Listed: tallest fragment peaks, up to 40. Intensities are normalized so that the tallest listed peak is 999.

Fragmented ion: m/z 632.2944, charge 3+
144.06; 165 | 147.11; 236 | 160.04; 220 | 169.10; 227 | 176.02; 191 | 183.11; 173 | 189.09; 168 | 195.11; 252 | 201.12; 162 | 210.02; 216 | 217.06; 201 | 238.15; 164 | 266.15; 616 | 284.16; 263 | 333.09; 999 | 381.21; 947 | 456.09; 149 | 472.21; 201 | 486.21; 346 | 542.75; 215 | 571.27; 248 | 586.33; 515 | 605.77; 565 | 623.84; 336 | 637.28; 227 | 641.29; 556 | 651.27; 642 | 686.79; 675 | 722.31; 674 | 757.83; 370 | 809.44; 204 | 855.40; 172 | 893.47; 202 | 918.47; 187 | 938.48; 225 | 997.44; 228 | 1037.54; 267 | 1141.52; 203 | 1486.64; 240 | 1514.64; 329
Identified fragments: 381.21 y4+, 686.79 b12++, 722.31 b13++, 651.27 b11++, 266.15 y3-H2O+, 757.83 b14++, 486.21 b8++, 1514.64 b14+, 284.16 y3+, 571.27 b10++, 169.10 y2-H2O+, 542.75 b9++, 1141.52 b10+
Best hit: ARPHSDFC[+57.0215]LGC[+57.0215]AAAPPAP - 90%
PTMs: carbamidomethylation on C8 and carbamidomethylation on C11 | Precursor mass error: -0.0 ppm | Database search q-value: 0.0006 | Protein's organism: Homo sapiens | Neutral mass: 1893.861 Da | Residues whose order the peaks leave open: A1-C8, P16-P18

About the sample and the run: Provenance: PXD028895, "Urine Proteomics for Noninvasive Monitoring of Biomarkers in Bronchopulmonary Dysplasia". The analysed material came from Homo sapiens. Sample conditions: material: urine; time: within 72 hours of birth; extract: MStern Blotting tryptic digest. Protease used: trypsin. Instrument: Q Exactive, HCD.